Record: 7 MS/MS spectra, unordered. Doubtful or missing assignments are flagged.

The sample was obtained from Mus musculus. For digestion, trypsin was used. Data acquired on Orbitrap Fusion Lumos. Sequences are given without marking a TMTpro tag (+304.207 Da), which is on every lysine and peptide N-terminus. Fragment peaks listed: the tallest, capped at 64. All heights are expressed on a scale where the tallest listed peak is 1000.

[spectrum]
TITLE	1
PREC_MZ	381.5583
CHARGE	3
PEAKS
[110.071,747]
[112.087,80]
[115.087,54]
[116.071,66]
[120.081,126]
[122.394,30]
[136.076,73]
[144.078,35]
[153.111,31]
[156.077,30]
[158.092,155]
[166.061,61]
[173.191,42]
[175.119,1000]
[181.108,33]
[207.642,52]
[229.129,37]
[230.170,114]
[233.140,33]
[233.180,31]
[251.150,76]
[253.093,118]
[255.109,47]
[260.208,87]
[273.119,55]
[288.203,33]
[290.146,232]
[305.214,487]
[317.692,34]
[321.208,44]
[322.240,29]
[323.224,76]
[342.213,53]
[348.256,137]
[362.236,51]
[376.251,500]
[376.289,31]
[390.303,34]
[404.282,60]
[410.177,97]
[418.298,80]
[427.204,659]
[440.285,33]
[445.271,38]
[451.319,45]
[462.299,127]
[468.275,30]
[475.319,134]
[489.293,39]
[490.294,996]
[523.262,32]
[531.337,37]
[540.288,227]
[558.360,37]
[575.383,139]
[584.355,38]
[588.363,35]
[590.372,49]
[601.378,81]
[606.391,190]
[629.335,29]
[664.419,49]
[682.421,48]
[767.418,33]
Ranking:
#1 ANLLHDR	0.95
Bonds covered: 6 of 6
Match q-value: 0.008
Observed mass: 1141.653 Da
Fragment assignments: 110.07 [imm H]; 112.09 [imm R-NH3]; 158.09 [y1-NH3]; 175.12 [y1]; 251.15 [internal LH]; 253.09 [internal HD]; 273.12 [y2-NH3]; 290.15 [y2]; 305.21 [whole tag]; 348.26 [a1]; 376.25 [b1]; 410.18 [y3-NH3]; 427.20 [y3]; 462.30 [a2]; 490.29 [b2]; 523.26 [y4-NH3]; 540.29 [y4]; 575.38 [a3]; 767.42 [y6]

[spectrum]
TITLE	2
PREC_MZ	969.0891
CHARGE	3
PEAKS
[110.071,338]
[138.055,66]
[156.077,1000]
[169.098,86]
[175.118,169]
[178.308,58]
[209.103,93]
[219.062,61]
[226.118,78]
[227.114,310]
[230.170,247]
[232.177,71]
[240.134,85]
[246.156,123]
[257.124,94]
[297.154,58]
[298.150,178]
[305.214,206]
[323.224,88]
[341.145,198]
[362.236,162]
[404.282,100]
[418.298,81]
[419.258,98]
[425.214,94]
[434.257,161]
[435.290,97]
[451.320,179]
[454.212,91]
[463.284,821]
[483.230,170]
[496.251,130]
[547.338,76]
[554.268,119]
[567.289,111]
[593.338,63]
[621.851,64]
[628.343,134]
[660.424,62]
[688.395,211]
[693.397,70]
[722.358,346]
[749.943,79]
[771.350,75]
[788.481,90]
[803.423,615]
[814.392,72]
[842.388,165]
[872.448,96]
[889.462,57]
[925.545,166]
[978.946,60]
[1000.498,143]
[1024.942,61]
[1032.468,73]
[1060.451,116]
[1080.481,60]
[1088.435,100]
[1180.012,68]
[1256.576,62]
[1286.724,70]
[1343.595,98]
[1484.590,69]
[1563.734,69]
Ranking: no confident match
Observed mass: 2904.245 Da

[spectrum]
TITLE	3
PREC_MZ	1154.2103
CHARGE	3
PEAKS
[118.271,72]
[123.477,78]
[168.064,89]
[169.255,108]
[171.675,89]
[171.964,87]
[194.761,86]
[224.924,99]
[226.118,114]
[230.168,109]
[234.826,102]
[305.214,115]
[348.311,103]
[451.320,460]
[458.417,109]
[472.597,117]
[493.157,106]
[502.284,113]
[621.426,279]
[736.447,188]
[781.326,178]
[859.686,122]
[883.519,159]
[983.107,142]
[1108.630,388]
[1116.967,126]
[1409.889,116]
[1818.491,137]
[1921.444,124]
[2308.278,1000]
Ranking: not identified
Observed mass: 3459.609 Da

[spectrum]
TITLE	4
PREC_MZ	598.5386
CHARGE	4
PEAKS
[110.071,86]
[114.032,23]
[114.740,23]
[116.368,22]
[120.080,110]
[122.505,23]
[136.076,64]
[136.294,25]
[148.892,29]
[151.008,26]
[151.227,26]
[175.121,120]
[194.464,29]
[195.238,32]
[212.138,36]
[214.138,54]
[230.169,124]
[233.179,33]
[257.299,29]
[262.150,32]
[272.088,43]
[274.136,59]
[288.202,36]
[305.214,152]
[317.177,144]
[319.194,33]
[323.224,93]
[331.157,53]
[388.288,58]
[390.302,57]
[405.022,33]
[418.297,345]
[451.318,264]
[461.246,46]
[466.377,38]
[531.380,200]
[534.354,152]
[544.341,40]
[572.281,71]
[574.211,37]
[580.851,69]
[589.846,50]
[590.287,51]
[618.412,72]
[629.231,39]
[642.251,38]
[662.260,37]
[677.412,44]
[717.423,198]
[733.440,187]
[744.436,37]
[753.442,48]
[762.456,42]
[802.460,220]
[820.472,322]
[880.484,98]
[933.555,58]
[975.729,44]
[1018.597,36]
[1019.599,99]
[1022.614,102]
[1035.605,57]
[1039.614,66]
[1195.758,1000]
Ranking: unknown
Observed mass: 2390.125 Da

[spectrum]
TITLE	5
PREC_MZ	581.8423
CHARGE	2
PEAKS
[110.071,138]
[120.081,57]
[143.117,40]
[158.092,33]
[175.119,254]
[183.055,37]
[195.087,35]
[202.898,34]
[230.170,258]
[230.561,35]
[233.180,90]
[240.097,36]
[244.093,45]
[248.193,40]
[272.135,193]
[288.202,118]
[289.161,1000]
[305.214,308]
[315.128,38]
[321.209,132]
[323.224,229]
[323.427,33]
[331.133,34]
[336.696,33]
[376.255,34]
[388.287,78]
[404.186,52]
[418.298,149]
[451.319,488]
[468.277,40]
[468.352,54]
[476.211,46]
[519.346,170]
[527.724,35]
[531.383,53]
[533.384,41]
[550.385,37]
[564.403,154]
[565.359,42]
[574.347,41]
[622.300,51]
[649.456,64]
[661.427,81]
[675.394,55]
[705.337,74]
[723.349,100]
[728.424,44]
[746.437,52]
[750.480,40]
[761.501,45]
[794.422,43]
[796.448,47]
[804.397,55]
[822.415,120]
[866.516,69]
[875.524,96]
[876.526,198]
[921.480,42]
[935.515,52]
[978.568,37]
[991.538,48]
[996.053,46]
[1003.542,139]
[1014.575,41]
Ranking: no peptide assigned
Observed mass: 1161.670 Da

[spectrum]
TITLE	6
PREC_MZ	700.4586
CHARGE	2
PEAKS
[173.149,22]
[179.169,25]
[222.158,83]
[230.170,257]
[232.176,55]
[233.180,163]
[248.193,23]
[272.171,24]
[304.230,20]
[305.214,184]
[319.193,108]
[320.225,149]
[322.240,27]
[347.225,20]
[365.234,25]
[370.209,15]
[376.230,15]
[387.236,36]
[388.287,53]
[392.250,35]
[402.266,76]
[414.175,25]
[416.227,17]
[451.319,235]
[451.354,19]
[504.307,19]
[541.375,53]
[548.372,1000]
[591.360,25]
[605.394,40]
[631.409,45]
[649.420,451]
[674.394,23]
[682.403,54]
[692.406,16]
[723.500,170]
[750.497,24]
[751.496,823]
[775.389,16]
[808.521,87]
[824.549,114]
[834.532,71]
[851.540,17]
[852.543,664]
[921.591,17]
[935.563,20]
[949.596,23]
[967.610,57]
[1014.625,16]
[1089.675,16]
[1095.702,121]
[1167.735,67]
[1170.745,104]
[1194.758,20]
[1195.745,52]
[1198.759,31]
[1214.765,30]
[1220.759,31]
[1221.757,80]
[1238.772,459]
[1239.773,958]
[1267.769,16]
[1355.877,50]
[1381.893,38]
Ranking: no confident match
Observed mass: 1398.903 Da

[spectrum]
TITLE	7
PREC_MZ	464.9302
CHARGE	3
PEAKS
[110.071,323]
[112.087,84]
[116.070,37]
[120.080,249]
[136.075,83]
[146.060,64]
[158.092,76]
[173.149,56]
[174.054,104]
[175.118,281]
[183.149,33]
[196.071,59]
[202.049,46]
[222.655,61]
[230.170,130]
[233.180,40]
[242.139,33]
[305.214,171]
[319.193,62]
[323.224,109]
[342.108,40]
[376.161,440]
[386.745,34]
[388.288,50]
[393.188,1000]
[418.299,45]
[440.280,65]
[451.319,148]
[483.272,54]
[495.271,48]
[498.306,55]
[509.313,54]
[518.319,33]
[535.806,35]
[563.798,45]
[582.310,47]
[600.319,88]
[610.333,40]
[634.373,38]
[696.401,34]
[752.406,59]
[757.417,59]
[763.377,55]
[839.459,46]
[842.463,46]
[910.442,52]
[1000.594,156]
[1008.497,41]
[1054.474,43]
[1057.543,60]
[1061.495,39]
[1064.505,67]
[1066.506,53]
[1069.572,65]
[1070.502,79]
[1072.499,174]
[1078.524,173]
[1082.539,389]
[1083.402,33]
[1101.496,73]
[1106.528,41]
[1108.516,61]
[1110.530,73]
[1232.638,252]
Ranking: unassigned
Observed mass: 1391.769 Da